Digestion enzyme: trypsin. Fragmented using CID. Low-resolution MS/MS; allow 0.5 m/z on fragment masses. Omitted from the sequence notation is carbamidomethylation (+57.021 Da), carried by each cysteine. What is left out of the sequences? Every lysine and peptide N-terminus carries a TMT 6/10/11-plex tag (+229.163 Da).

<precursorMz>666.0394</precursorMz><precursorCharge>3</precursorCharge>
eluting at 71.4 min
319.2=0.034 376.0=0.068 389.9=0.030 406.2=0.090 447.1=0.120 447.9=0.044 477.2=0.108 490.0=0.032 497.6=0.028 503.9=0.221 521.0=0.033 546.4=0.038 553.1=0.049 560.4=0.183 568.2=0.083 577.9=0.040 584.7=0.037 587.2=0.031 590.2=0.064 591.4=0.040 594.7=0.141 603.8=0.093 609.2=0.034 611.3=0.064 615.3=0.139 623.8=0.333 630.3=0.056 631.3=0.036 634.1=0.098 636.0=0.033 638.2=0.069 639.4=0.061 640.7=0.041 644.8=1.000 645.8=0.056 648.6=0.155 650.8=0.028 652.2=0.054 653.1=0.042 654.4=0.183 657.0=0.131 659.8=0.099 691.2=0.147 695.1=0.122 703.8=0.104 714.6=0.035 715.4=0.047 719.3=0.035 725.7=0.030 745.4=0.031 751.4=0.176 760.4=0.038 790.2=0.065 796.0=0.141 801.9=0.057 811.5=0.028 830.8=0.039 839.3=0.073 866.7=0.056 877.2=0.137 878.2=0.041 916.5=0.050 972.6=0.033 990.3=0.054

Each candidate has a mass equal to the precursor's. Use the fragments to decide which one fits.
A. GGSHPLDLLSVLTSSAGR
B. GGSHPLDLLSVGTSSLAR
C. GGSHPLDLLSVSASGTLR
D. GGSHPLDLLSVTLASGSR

Answer: D, GGSHPLDLLSVTLASGSR. Matched b and y ions stand at 15 for A, 13 for B, 12 for C and 20 for D.

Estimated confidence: 0.99
Labelled peaks:
644.8: b11-18(2+) or b11-17(2+)
503.9: b8(2+)
560.4: b9(2+)
751.4: b13-18(2+)
691.2: y7
796.0: b14(2+)
594.7: b10-18(2+)
447.1: b7(2+)
477.2: y5
703.8: b12(2+)
603.8: b10(2+)
406.2: y4
568.2: b4
839.3: b15(2+)
590.2: y6